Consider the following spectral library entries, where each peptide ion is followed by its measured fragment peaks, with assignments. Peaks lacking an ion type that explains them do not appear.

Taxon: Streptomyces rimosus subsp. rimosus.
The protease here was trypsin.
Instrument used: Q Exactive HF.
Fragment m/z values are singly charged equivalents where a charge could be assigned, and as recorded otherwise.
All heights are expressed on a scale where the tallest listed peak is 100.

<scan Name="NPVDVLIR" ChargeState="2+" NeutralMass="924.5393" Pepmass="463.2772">
<ions>
  <Peak mz="70.066" RelativeIntensity="54" label="immonium P"/>
  <Peak mz="72.082" RelativeIntensity="34" label="immonium V"/>
  <Peak mz="86.097" RelativeIntensity="100" label="immonium L/I"/>
  <Peak mz="87.056" RelativeIntensity="4" label="a1"/>
  <Peak mz="158.093" RelativeIntensity="2" label="y1-NH3"/>
  <Peak mz="169.134" RelativeIntensity="10" label="int. PV-CO"/>
  <Peak mz="175.119" RelativeIntensity="21" label="y1"/>
  <Peak mz="184.108" RelativeIntensity="4" label="a2"/>
  <Peak mz="195.076" RelativeIntensity="4" label="b2-NH3"/>
  <Peak mz="197.129" RelativeIntensity="9" label="int. PV"/>
  <Peak mz="199.181" RelativeIntensity="19" label="int. LI-CO"/>
  <Peak mz="212.104" RelativeIntensity="4" label="b2"/>
  <Peak mz="227.176" RelativeIntensity="4" label="int. LI"/>
  <Peak mz="271.176" RelativeIntensity="3" label="y2-NH3"/>
  <Peak mz="288.204" RelativeIntensity="7" label="y2"/>
  <Peak mz="294.145" RelativeIntensity="7" label="b3-NH3"/>
  <Peak mz="311.174" RelativeIntensity="3" label="b3"/>
  <Peak mz="401.288" RelativeIntensity="17" label="y3"/>
  <Peak mz="500.356" RelativeIntensity="11" label="y4"/>
  <Peak mz="615.383" RelativeIntensity="27" label="y5"/>
  <Peak mz="714.453" RelativeIntensity="12" label="y6"/>
  <Peak mz="811.505" RelativeIntensity="7" label="y7"/>
</ions>
</scan>
Confidence: confident, 99%